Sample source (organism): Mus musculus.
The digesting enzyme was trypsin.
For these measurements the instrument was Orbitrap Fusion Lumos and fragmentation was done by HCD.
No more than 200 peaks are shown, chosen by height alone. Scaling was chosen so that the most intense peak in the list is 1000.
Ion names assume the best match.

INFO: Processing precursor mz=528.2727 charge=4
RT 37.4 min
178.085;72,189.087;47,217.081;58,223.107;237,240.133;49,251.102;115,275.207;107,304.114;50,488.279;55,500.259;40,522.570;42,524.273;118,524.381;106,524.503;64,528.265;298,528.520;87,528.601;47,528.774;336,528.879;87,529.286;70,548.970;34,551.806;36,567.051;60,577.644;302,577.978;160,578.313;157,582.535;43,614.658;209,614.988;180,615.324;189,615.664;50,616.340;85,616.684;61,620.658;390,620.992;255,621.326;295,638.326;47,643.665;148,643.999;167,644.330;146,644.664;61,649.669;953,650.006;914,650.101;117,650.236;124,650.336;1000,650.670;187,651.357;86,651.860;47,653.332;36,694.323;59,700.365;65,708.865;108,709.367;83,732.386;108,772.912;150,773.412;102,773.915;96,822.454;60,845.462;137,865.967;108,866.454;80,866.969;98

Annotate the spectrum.
- int. SE-CO, 189.087
- int. SE, 217.081
- a2, 223.107
- b2, 251.102
- y2, 275.207
- int. SES, 304.114
- y9(2+), 551.806
- y15(3+), 577.644
- y15(3+) iso1, 577.978
- y15(3+) iso2, 578.313
- y16(3+), 620.658
- y16(3+) iso1, 620.992
- y16(3+) iso2, 621.326
- y17(3+), 649.669
- y17(3+) iso1, 650.006
- y17(3+) iso2, 650.336
- y17(3+) iso3, 650.670
- y11(2+), 651.357
- y11(2+) iso1, 651.860
- y12(2+), 708.865
- y12(2+) iso1, 709.367
- y6, 732.386
- y13(2+), 772.912
- y13(2+) iso1, 773.412
- y13(2+) iso2, 773.915
- y14(2+), 822.454
- y7, 845.462
- y15(2+), 865.967

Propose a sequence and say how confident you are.
YSESVKDAQEKLEQAEKK (firm, 99%)

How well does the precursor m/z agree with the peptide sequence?
Theoretical m/z = 528.2720, thus error = +1.3 ppm.